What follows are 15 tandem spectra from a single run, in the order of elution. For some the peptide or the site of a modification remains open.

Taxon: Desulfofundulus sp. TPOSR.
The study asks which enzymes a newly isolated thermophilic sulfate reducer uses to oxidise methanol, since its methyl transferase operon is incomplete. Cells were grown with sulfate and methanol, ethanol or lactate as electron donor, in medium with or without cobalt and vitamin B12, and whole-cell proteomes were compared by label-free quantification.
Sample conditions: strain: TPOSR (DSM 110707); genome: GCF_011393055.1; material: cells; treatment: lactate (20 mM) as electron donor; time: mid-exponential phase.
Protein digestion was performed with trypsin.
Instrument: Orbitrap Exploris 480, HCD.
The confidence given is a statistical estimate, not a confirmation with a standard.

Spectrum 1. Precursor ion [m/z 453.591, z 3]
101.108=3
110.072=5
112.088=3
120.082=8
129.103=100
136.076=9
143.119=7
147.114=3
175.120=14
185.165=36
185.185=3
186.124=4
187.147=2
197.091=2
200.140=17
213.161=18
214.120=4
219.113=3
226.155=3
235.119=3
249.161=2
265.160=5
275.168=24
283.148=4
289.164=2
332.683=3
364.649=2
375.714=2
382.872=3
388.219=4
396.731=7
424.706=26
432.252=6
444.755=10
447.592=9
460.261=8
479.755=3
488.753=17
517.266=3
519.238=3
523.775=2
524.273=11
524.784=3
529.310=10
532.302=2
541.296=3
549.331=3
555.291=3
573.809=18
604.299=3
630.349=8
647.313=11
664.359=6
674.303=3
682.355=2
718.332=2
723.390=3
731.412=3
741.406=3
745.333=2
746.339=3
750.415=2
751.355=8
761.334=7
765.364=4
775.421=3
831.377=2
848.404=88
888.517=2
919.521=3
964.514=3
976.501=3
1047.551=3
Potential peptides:
1) VLVAKPGLDGHD[Dehydrated]R (uncertain, 45%)
2) VLVAKPGLD[Dehydrated]GHDR (uncertain, 40%)
Annotated peaks, assuming the first:
101.108,K immonium
110.072,H immonium
112.088,R-NH3 immonium
175.120,y1
185.165,a2
200.140,int AK
213.161,b2
226.155,int KP
382.872,y11+++
424.706,y8++
447.592,precursor-H2O+++
479.755,y9-H2O++
488.753,y9++
524.273,y10++
573.809,y11++
630.349,y12++
751.355,y7
831.377,y8-NH3
848.404,y8
976.501,y9
1047.551,y10

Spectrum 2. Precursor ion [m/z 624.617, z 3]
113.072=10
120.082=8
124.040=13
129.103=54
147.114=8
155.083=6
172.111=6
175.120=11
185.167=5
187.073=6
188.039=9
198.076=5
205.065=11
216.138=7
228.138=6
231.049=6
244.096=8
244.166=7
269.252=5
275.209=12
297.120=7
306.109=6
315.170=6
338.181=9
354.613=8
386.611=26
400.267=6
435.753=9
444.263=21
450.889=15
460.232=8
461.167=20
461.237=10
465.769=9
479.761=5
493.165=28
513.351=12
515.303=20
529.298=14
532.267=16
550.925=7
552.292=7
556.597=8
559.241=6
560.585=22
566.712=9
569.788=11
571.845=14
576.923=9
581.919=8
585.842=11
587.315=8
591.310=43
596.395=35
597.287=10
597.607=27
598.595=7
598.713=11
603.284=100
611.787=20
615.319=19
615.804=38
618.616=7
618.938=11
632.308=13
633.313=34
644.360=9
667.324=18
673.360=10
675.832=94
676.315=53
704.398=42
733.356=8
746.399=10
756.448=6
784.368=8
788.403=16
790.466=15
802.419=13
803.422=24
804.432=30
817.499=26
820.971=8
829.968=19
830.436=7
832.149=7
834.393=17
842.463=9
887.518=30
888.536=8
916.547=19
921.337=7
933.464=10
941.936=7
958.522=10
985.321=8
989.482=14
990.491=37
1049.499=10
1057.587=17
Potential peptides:
1) GM[Oxidation]TTDPDVNPNYIRPK, carrying a calcium ion in place of two protons (+37.947 Da) at an undetermined site (probable, 90%)
From protein: Adenylylsulfate reductase subunit A (SAMN02745219_03058, A0A1M6L506)
Annotated peaks:
129.103,y1-H2O
147.114,y1
205.065,b2
244.166,y2
306.109,b3
400.267,y3
435.753,y7-NH3++
444.263,y7++
513.351,y4
556.597,y14+++
603.284,precursor-CH4SO+++
618.616,precursor-H2O+++
618.938,precursor-NH3+++
667.324,y11-NH3++
675.832,y11++
733.356,y12++
790.466,y6
834.393,y14++
887.518,y7
921.337,b9-CH4SO
985.321,b9

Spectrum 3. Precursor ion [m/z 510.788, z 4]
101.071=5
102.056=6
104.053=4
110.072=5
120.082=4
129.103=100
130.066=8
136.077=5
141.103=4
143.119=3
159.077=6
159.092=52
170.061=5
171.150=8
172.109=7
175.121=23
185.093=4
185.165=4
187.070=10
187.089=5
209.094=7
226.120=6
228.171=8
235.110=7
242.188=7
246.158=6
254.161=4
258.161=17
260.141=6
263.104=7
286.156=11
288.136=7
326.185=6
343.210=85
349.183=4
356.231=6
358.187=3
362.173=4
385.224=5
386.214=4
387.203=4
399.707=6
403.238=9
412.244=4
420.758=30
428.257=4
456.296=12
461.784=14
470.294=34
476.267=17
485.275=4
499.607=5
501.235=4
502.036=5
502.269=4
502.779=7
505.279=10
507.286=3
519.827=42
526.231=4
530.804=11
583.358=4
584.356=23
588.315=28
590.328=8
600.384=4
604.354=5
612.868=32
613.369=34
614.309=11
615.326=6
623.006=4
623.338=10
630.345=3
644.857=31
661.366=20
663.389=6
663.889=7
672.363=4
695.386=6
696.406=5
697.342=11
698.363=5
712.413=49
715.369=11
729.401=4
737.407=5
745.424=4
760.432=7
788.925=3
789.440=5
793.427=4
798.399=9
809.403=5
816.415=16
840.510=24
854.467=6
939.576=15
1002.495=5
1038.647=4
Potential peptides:
1) LKGEGE[Methyl]STWVVKQQIPAR (favoured, 80%)
Annotated peaks:
101.071,Q immonium
102.056,E immonium
141.103,b3-H2O++
159.092,W immonium
172.109,y3++
175.121,y1
228.171,int VK
242.188,b2
246.158,y2
258.161,int WV-CO
260.141,int TW-CO
286.156,int WV
288.136,int TW
326.185,y3-NH3
343.210,y3
349.183,b7-H2O++
356.231,int VKQ
358.187,b7++
385.224,int WVV
387.203,int TWV
399.707,b8-H2O++
412.244,y7-NH3++
420.758,y7++
428.257,b4
456.296,y4
461.784,y8-NH3++
470.294,y8++
485.275,b5
519.827,y9++
584.356,y5
604.354,y10-NH3++
612.868,y10++
613.369,y10++ 13C
663.389,y11++
663.889,y11++ 13C
695.386,y6-NH3
712.413,y6
715.369,b7
798.399,b8-H2O
816.415,b8
840.510,y7
939.576,y8
1002.495,b9
1038.647,y9

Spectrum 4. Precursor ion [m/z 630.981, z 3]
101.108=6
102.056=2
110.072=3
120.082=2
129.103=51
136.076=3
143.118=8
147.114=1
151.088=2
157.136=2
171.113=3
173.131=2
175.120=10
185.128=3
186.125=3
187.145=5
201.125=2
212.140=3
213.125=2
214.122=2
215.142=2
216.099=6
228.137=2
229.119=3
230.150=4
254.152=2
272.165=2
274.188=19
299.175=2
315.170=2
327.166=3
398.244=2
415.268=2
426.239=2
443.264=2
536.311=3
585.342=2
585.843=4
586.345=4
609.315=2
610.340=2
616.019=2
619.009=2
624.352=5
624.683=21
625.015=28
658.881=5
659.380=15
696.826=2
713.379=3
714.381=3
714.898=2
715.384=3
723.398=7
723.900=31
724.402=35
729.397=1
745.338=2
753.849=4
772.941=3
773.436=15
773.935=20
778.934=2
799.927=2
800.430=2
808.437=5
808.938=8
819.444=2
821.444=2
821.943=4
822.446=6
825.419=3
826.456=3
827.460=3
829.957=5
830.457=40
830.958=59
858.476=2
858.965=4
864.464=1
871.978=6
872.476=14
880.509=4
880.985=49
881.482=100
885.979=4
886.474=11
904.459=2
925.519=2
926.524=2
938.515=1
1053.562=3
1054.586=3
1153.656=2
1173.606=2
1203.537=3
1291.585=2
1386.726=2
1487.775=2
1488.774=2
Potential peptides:
1) GITINTAHEEYETEKR (uncertain, 40%)
Annotated peaks:
101.108,K immonium
102.056,E immonium
110.072,H immonium
136.076,Y immonium
143.118,a2
171.113,b2
175.120,y1
254.152,b3-H2O
272.165,b3
696.826,y11++
745.338,y12-NH3++
753.849,y12++
808.437,b8
825.419,y6
1203.537,y9-NH3
1291.585,y10

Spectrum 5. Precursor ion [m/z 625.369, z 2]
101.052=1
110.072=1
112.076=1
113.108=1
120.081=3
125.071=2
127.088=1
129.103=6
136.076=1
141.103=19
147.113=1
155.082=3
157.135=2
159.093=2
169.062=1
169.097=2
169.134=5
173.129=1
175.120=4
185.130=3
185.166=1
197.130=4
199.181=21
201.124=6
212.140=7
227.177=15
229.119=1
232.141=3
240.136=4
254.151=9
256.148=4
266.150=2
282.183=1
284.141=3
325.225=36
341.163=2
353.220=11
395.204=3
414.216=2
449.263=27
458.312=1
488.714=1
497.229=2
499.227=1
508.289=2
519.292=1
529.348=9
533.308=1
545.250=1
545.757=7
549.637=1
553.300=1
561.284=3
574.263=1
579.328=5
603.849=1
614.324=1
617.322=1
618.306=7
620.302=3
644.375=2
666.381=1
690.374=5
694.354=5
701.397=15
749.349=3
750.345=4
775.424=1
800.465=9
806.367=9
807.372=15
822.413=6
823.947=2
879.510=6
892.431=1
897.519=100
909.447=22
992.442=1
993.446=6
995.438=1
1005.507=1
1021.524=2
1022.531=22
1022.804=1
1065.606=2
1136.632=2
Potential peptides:
1) IAS[Dehydrated]VPVGDALIGR (probable, 85%)
Modifications: dehydration on S3
Share of listed intensity explained: 47%
Annotated peaks:
157.135,a2
175.120,y1
185.130,b2
232.141,y2
240.136,int AS[Dehydrated]V
254.151,b3
266.150,int S[Dehydrated]VP
325.225,a4
353.220,b4
449.263,y9++
458.312,y4
529.348,y5
533.308,y11++
553.300,int PVGDAL
644.375,y6
701.397,y7
800.465,y8
879.510,y9-H2O
897.519,y9
1065.606,y11

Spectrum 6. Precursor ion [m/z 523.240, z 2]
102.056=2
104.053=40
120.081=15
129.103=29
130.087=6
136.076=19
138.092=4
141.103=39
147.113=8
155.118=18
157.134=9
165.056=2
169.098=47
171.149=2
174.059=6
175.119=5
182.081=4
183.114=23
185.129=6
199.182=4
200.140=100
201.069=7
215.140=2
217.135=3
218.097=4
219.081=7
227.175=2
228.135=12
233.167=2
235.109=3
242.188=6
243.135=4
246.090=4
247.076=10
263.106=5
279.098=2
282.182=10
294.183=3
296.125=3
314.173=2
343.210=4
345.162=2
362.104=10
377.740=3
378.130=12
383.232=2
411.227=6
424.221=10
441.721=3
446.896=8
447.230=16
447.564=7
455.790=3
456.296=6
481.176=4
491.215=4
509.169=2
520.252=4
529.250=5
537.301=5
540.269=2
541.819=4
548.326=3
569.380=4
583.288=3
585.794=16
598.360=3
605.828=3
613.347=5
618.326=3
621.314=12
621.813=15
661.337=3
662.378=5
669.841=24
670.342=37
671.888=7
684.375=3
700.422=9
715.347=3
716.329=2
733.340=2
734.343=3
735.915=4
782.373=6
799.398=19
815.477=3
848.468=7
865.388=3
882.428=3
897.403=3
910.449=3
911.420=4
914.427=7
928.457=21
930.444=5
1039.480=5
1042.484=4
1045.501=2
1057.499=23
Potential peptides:
1) MDDFLKNY (secure, 98%)
Modifications: none
Share of listed intensity explained: 19%
From protein: Uncharacterized protein (SAMN02745219_03056, A0A1M6L4V5)
Termini: one end was not made by the enzyme
Annotated peaks:
104.053,M immonium
120.081,F immonium
136.076,Y immonium
182.081,y1
219.081,a2
247.076,b2
279.098,y2-NH3
296.125,y2
362.104,b3
424.221,y3
481.176,a4
509.169,b4
537.301,y4
684.375,y5
782.373,y6-NH3
799.398,y6
897.403,y7-NH3
914.427,y7

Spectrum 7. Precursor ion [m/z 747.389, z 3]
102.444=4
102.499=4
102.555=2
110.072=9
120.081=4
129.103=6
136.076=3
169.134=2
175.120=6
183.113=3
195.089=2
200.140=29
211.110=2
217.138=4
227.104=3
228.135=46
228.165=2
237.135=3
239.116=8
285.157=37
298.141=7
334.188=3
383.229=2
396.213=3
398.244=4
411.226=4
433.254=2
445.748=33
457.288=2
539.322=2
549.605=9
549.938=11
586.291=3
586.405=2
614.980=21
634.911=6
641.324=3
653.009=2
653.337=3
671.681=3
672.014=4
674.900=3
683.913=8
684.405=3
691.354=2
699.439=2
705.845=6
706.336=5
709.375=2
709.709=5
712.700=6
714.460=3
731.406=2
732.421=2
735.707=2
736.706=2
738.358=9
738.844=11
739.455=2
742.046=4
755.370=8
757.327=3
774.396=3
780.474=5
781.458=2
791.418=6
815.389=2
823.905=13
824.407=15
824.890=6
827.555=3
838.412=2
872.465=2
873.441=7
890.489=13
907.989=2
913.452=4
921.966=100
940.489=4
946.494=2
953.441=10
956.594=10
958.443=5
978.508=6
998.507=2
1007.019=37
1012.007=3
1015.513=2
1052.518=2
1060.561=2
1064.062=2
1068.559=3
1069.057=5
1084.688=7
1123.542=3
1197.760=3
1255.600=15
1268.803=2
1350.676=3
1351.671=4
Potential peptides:
1) SLGLPVYVEEFDVPAYRER via the M+1 peak (favoured, 75%)
Annotated peaks:
120.081,F immonium
136.076,Y immonium
175.120,y1
183.113,b2-H2O
396.213,y6++
445.748,y7++
641.324,y10++
705.845,y11++
755.370,y12++
774.396,y6-NH3
791.418,y6
890.489,y7

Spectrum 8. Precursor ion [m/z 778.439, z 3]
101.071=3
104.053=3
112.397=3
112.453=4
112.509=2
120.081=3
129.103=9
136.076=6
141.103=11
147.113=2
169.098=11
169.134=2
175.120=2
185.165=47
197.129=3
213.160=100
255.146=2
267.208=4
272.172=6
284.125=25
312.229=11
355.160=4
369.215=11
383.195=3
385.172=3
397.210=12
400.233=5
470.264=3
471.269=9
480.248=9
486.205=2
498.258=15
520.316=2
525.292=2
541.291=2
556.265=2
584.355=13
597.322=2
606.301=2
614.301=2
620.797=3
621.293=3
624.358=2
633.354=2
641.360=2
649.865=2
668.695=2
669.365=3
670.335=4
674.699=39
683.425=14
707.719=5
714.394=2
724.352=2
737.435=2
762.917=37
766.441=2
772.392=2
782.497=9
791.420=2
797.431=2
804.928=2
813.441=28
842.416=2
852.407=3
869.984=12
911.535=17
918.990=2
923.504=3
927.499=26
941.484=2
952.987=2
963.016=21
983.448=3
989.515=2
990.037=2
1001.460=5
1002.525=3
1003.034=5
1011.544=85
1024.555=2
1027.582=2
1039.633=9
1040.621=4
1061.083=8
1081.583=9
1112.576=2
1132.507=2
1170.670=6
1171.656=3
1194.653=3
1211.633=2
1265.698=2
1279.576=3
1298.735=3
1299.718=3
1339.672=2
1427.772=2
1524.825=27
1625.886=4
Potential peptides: none found

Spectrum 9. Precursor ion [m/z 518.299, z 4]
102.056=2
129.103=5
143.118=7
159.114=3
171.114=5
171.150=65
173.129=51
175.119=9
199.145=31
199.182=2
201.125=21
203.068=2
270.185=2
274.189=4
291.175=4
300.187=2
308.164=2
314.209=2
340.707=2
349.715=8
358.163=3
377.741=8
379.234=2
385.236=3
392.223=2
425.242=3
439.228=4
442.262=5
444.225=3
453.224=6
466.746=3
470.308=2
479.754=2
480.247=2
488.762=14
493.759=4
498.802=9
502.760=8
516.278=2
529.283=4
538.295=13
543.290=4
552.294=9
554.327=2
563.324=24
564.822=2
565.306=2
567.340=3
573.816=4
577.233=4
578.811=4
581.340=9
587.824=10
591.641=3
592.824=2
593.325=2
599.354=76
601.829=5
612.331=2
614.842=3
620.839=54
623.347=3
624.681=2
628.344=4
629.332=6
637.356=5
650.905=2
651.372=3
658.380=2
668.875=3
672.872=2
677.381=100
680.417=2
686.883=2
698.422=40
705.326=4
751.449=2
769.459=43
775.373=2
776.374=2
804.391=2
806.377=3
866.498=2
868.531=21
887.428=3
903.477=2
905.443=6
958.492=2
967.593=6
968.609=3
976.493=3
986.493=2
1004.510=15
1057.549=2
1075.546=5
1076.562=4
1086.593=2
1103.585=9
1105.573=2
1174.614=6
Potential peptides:
1) VVSDKMDKTVVVAVET[Dehydrated]LVR (favoured, 75%)
2) VVSDKMDKTVVVAVE[Dehydrated]TLVR (outside chance, 10%)
From protein: Small ribosomal subunit protein uS17 (rpsQ, A0A1M6G8N6)
Annotated peaks, assuming the first:
102.056,E immonium
143.118,int VA-CO
171.114,int VA
171.150,a2
173.129,int TV-CO
175.119,y1
199.145,b2
201.125,int TV
203.068,int SD
270.185,int VVA
274.189,y2
291.175,y5-H2O++
340.707,y6-H2O++
349.715,y6++
385.236,y7++
425.242,int VET[Dehydrated]L
470.308,y4
493.759,b9-H2O++
502.760,b9++
543.290,b10-H2O++
552.294,b10++
581.340,y5-H2O
592.824,b11-H2O++
593.325,b11-H2O++ 13C
599.354,y5
601.829,b11++
624.681,y17+++
651.372,b12++
680.417,y6-H2O
686.883,b13++
698.422,y6
751.449,y7-H2O
769.459,y7
775.373,b7
868.531,y8
903.477,b8
967.593,y9
986.493,b9-H2O
1004.510,b9
1103.585,b10

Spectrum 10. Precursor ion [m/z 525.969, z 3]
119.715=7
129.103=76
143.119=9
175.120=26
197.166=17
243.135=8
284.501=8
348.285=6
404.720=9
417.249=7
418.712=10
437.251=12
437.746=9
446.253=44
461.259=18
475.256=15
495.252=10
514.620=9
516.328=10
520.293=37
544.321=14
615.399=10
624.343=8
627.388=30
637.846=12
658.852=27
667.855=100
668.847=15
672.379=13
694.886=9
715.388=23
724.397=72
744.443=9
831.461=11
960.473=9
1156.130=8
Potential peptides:
1) KISAVADLLPILER, carrying a potassium ion in place of a proton (+37.956 Da) at an undetermined site (probable, 90%)
From protein: Chaperonin GroEL (groEL, A0A1M6E6S5)
Annotated peaks:
175.120,y1
243.135,int LE
417.249,y3
418.712,b8++
475.256,b9++
495.252,y8-NH3++
520.293,precursor-NH3+++
624.343,y11++
627.388,y5
658.852,y12-H2O++
667.855,y12++
715.388,y13-H2O++
724.397,y13++

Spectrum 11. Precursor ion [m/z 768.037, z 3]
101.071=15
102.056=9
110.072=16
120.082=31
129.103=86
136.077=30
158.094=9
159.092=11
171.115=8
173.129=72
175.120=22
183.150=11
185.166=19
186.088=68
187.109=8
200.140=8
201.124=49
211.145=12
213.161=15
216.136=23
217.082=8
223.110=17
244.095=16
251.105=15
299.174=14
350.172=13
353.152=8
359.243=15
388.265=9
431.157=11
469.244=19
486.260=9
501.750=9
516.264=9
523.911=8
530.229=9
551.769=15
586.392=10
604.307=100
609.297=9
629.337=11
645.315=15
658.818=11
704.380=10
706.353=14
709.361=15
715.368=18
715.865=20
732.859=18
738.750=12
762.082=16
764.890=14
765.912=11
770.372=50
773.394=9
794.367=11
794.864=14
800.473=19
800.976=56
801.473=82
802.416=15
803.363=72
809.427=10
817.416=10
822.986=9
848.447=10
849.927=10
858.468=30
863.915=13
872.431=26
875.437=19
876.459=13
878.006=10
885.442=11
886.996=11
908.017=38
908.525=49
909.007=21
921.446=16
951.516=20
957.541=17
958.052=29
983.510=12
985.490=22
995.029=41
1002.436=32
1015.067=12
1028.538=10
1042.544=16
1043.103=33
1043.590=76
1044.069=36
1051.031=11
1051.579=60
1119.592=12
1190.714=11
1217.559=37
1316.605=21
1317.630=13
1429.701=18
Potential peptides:
1) VDQDEWVLVDTEAGVEHFGR via the M+1 peak (probable, 90%)
Modifications: none
Share of listed intensity explained: 15%
Annotated peaks:
101.071,Q immonium
102.056,E immonium
110.072,H immonium
120.082,F immonium
158.094,y1-NH3
159.092,W immonium
175.120,y1
187.109,a2
516.264,y4
551.769,y10++
645.315,y5
658.818,y12++
706.353,y13-H2O++
715.368,y13++
715.865,y13++ 13C
764.890,y14++
872.431,y8
1217.559,y11
1316.605,y12
1429.701,y13

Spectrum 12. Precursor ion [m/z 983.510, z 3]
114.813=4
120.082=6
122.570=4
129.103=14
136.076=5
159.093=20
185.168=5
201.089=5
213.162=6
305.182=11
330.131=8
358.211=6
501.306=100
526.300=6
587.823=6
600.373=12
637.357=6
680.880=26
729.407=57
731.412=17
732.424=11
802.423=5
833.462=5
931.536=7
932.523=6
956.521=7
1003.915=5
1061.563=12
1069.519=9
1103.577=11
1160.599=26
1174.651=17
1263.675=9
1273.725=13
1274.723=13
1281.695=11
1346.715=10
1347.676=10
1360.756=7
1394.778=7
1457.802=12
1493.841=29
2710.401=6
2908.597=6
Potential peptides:
1) VKQQLTE[Methyl]YGLVAEEWGGDTVMVPVSAK (outside chance, 25%)
2) VK[Methyl]QQLTEYGLVAEEWGGDTVMVPVSAK (outside chance, 15%)
Annotated peaks, assuming the first:
129.103,y1-H2O
136.076,Y immonium
159.093,W immonium
201.089,int AE
213.162,int LV
305.182,y3
330.131,int AEE
501.306,y5
587.823,b10++
600.373,y6
637.357,b11++
731.412,y7
931.536,y9
1061.563,b9
1103.577,y11
1160.599,y12
1174.651,b10
1273.725,b11
1274.723,b11 13C

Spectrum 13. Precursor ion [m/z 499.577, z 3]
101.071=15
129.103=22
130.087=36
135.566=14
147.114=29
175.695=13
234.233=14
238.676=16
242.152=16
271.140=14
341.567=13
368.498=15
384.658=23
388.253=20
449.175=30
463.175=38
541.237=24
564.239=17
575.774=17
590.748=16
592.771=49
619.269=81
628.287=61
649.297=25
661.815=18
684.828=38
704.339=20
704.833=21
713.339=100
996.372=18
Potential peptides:
1) AGLANMAEEALAGLK, carrying a calcium ion in place of two protons (+37.947 Da) at an undetermined site (probable, 90%)
From protein: Uncharacterized protein (SAMN02745219_03056, A0A1M6L4V5)
Annotated peaks:
101.071,a2
129.103,y1-H2O
130.087,y1-NH3
147.114,y1
242.152,b3
388.253,y4
541.237,b6-NH3
592.771,y11++
628.287,y12++
684.828,y13++
704.339,y14-H2O++
704.833,y14-NH3++
713.339,y14++
996.372,b10

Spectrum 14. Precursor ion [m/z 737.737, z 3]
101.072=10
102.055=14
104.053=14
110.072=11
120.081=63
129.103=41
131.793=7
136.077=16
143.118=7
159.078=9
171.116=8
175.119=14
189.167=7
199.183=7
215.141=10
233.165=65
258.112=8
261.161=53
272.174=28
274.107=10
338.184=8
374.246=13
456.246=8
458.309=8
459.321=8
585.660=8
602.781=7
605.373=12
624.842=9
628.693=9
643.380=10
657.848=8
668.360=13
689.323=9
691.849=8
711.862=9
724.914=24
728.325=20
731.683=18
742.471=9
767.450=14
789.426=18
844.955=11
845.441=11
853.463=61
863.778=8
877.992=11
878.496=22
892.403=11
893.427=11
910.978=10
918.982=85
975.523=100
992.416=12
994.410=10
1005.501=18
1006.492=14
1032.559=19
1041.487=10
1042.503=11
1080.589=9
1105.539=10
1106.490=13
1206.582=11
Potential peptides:
1) FLLMQELREPANYFAVLR via the M+1 peak (secure, 99%)
Modifications: none
Share of listed intensity explained: 54%
From protein: DUF234 domain-containing protein (SAMN02745219_00243, A0A1M6ART3)
Annotated peaks:
101.072,Q immonium
102.055,E immonium
104.053,M immonium
120.081,F immonium
136.077,Y immonium
143.118,int AV-CO
171.116,int AV
175.119,y1
233.165,a2
261.161,b2
374.246,b3
458.309,y4
605.373,y5
668.360,y11++
724.914,y12++
789.426,y13++
844.955,y14-NH3++
853.463,y14++
918.982,y15++
975.523,y16++

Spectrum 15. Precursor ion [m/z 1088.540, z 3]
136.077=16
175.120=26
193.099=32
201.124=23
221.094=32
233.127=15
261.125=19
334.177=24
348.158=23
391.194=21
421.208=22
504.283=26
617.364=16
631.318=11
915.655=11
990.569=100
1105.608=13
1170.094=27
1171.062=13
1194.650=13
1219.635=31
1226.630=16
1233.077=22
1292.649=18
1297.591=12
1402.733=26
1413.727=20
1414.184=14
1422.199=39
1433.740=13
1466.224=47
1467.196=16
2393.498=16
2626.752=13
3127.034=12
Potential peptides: unidentified